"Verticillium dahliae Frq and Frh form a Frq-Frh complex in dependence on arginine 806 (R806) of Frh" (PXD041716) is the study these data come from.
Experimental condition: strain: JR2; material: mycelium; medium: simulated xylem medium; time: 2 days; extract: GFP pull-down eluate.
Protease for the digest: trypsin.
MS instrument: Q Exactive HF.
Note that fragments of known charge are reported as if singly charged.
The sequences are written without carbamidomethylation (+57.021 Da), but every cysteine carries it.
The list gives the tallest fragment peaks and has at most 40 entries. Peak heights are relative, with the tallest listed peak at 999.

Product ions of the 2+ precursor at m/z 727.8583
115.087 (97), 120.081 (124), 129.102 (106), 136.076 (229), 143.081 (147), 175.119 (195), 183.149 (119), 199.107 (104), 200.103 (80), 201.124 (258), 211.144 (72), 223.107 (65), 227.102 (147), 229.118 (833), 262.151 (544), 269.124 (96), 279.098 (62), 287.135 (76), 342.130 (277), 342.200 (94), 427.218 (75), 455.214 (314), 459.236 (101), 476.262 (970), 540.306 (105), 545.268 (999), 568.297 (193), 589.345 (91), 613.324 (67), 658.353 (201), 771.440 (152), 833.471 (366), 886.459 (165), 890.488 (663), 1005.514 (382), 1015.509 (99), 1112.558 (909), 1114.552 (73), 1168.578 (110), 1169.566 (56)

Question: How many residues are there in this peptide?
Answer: The peptide is 14 residues long.

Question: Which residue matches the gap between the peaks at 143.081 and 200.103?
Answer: The step is 57.022; glycine (G) has residue mass 57.021 and matches it.

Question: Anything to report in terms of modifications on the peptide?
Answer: Yes, the following: deamidation on N6.

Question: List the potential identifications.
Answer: AAGSYN(deam)GPFLPGFR
Chance of being right: 99%

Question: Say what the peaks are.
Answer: 115.087 [a2], 120.081 [imm. F], 136.076 [imm. Y], 143.081 [b2], 175.119 [y1], 200.103 [b3], 269.124 [b4-H2O], 287.135 [b4], 459.236 [y4-NH3], 476.262 [y4], 589.345 [y5], 833.471 [y7], 890.488 [y8], 1005.514 [y9], 1168.578 [y10]

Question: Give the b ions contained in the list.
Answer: b2, b3 and b4.

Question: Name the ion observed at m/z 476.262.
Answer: m/z 476.262 represents y4, namely the last 4 residues (PGFR), charge 1+.

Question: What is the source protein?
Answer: 4-hydroxyphenylpyruvate dioxygenase (VDGE_03922, A0A366NJW7), residues 190 to 203; it is shared, with other genes numbering 1.

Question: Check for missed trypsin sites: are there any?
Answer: None.